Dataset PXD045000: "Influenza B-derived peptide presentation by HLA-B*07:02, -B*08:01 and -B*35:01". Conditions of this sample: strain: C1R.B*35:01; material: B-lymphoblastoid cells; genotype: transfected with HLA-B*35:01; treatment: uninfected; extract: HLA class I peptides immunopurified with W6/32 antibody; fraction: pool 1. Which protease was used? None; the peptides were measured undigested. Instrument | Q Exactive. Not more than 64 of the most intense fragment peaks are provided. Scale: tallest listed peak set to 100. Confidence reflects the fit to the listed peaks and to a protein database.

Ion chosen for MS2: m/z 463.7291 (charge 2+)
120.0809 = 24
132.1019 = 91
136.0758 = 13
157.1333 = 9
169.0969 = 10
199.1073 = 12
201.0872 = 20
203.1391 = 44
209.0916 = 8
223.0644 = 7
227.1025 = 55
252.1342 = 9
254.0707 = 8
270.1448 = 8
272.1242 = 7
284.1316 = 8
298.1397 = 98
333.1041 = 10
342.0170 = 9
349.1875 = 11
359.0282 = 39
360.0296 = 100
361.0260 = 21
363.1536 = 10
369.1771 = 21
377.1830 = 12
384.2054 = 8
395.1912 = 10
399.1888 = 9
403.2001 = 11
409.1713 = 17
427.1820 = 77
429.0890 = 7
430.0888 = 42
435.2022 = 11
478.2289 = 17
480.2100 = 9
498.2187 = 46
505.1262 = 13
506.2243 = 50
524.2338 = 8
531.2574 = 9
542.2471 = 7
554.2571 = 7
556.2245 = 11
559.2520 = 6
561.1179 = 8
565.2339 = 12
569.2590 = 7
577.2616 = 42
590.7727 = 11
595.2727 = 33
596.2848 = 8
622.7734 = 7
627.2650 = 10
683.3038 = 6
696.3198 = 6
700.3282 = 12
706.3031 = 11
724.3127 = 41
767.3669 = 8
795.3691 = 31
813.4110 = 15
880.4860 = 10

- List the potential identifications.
  1) EPAPEAEAL, 99%

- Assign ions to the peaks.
  132.1019 is y1, 199.1073 is a2, 203.1391 is y2, 209.0916 is b2-H2O, 227.1025 is b2, 270.1448 is a3, 272.1242 is int AEA, 298.1397 is b3, 369.1771 is int APEA, 377.1830 is b4-H2O, 395.1912 is b4, 427.1820 is int PEAE, 498.2187 is int PEAEA, 506.2243 is b5-H2O, 524.2338 is b5, 577.2616 is b6-H2O, 595.2727 is b6, 696.3198 is a7, 706.3031 is b7-H2O, 724.3127 is b7

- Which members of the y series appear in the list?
  y1 and y2.